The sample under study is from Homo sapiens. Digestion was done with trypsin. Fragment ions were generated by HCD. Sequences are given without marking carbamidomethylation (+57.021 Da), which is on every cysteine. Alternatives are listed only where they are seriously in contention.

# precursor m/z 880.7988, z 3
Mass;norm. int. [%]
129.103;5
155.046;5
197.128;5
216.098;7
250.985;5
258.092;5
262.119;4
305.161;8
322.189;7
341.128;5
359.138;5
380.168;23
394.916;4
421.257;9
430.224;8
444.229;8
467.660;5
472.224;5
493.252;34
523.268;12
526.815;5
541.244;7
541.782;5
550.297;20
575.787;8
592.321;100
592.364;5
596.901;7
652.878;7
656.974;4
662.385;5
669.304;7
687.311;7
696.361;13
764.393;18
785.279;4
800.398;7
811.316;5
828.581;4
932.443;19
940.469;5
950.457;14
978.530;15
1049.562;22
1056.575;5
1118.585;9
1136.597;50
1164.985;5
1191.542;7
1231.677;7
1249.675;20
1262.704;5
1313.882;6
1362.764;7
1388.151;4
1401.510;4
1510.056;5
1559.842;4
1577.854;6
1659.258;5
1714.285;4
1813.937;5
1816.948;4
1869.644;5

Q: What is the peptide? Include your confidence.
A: [+43.0058]-AQHIVPCTISQLLSATLVDEVFR, 0.99

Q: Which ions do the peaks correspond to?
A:
197.128	int(VP)
216.098	int(SQ)
258.092	int(PC)
305.161	y2-NH3
322.189	y2
341.128	int(PCT-H2O)
359.138	int(PCT)
380.168	b3
421.257	y3
472.224	int(PCTI)
493.252	b4
523.268	b9-H2O²⁺
550.297	y4
575.787	b10²⁺
592.321	b5
687.311	int(PCTISQ)
696.361	b12²⁺
764.393	y6
932.443	b8-H2O
950.457	b8
978.530	y8
1049.562	y9
1118.585	y10-H2O
1136.597	y10
1231.677	y11-H2O
1249.675	y11
1362.764	y12
1559.842	y14-H2O
1577.854	y14

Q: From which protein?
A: Replication protein A 32 kDa subunit (RPA2, P15927), residues 43 to 65.